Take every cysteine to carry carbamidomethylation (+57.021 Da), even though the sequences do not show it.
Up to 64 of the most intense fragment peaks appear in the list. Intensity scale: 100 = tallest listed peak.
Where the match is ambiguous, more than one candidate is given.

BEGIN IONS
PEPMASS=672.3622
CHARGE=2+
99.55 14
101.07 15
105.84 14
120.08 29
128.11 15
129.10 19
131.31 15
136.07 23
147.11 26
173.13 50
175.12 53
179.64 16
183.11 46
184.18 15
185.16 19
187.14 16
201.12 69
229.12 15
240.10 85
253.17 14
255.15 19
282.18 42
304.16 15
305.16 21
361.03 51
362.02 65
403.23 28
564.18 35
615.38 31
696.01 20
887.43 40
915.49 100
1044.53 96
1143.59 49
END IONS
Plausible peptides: {"VTVEGDQVLVER": "almost certain, 99%"}
Formula: C57H98N16O21 | Calculated mass: 1342.7092 Da | Share of listed intensity explained: 52% | Backbone bonds with an ion: 7 of 11 | Protein: Large ribosomal subunit protein uL6 (rplF, A5FN06) | Protein positions: 42-53 | Neutral mass: 1342.710 Da | Order not fixed by the main ion series: V1-T2, G5-Q7, V8-L9
What each peak is: 101.07 imm(Q), 173.13 a2+, 175.12 y1+, 183.11 b2-H2O+, 201.12 b2+, 229.12 internal VE, 282.18 b3-H2O+, 304.16 y2+, 403.23 y3+, 615.38 y5+, 915.49 y8+, 1044.53 y9+, 1143.59 y10+

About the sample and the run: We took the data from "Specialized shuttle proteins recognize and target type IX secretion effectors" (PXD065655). Biological source: Flavobacterium johnsoniae. The sample: strain: CJ1827 (streptomycin-resistant derivative of ATCC 17061); material: cell lysate; medium: Casitone Yeast Extract (CYE); extract: anti-GFP co-immunoprecipitation after DSSO cross-linking. Digestion enzyme: trypsin. Analysis was carried out on Q Exactive Plus. The software merged each recognised isotope cluster into one peak at charge 1.